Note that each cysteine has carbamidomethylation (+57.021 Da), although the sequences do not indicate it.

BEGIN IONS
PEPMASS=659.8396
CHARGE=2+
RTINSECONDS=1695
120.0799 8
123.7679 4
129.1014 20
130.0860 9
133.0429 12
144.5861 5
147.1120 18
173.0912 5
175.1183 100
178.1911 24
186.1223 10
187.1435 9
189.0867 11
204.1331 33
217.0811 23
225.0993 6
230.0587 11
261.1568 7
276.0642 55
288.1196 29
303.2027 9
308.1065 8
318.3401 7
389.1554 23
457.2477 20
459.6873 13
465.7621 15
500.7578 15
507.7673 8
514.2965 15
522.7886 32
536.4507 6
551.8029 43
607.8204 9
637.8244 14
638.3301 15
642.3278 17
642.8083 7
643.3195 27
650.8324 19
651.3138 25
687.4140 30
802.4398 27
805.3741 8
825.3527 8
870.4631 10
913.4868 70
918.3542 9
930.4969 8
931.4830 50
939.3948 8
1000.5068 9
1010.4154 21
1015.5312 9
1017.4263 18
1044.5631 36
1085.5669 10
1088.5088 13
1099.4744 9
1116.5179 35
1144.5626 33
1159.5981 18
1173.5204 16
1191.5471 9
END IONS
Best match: SEATPYRPLER [high, 99%]
Molecular formula: C57H91N17O19
Calculated monoisotopic mass: 1317.6677 Da
Mass error: -2.3 ppm
Explained intensity: 34%
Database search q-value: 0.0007
From protein: Transmembrane protein 179B (TMEM179B, Q7Z7N9)
Taxon: Homo sapiens
Observed mass: 1317.665 Da
Order taken from the database: S1-E2, P5-R7, P8-L9
Assignments:
- 175.1183: y1
- 514.2965: y4
- 465.7621: y7++
- 551.8029: y9++
- 217.0811: b2
- 288.1196: b3
- 805.3741: b7
- 1015.5312: b9
- 1144.5626: b10
- 913.4868: y7-NH3
- 457.2477: y7-NH3++
- 507.7673: y8-NH3++
- 1085.5669: y9-NH3
- 189.0867: a2
- 650.8324: prec-H2O++

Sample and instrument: Species sampled: Homo sapiens. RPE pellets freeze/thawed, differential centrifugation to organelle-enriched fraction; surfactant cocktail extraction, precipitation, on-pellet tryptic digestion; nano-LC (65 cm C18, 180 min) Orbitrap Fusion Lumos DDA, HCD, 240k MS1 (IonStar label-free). The sample: material: retinal pigment epithelium, organelle-enriched fraction; clinical group: no AMD (Minnesota Grading System stage 1). Enzyme: trypsin. These spectra were measured on Orbitrap Fusion Lumos.